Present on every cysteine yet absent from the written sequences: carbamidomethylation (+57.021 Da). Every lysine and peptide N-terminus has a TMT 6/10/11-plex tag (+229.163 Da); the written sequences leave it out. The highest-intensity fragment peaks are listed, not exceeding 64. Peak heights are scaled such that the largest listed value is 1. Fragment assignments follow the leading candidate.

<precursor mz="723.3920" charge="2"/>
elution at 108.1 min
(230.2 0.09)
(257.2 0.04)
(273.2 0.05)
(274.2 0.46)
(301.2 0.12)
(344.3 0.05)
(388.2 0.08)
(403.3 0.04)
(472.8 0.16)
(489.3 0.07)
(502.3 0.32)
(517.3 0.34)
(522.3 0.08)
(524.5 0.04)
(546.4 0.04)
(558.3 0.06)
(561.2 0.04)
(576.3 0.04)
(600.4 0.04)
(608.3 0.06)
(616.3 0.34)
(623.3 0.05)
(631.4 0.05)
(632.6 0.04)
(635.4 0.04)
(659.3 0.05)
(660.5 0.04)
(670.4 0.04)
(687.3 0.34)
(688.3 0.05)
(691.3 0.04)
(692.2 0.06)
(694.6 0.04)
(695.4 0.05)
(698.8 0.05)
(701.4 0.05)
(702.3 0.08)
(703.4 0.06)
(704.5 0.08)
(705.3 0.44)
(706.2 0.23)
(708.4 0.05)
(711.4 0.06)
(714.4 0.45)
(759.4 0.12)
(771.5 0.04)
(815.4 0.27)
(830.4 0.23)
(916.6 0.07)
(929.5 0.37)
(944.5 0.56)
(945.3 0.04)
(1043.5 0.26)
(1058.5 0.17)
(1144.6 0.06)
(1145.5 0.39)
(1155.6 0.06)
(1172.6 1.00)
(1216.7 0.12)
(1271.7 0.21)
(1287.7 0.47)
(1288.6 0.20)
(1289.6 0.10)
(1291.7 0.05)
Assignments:
- y2+ +VR, 274.2
- y3+ +E, 403.3
- y4+ +V, 502.3
- y5+ +E, 631.4
- y6+ +Q, 759.4
- y7+ +A, 830.4
- y8+ +V, 929.5
- y9+ +E, 1058.5
- y10+ +S, 1145.5
- b1+ +A, 301.2
- b2+ +S, 388.2
- b3+ +E, 517.3
- b4+ +V, 616.3
- b5+ +A, 687.3
- b6+ +Q, 815.4
- b7+ +E, 944.5
- b8+ +V, 1043.5
- b9+ +E, 1172.6
- b10+ +V, 1271.7
- y2-NH3+, 257.2
- b5-NH3+, 670.4
- b9-NH3+, 1155.6
- a1+, 273.2
- a3+, 489.3
- a9+, 1144.6
- parent-H2O++, 714.4
- b5+ 13C, 688.3
- b7+ 13C, 945.3
Match: ASEVAQEVEVR
Chance of being right: 0.99
Modified residues: only the fixed ones
Chemical formula: C58[13C]4H105N16[15N]O22
Mass error: -2.1 ppm
Matched intensity: 67%
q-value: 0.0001
Neutral mass: 1444.769 Da
Peptide ends: one end was not made by the enzyme
Residues whose order the peaks leave open: none

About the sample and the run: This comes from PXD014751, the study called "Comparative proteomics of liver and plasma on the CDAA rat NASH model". Sample from Rattus norvegicus. The sample: strain: Han Wistar (RjHan:WI); time: 12 weeks on diet; diet: CDAA and CSAA animals mixed in one TMT plex. Protease: trypsin. Run on Orbitrap Fusion Lumos, fragmented with CID. Fragments were measured at unit resolution, so match them within 0.5 m/z.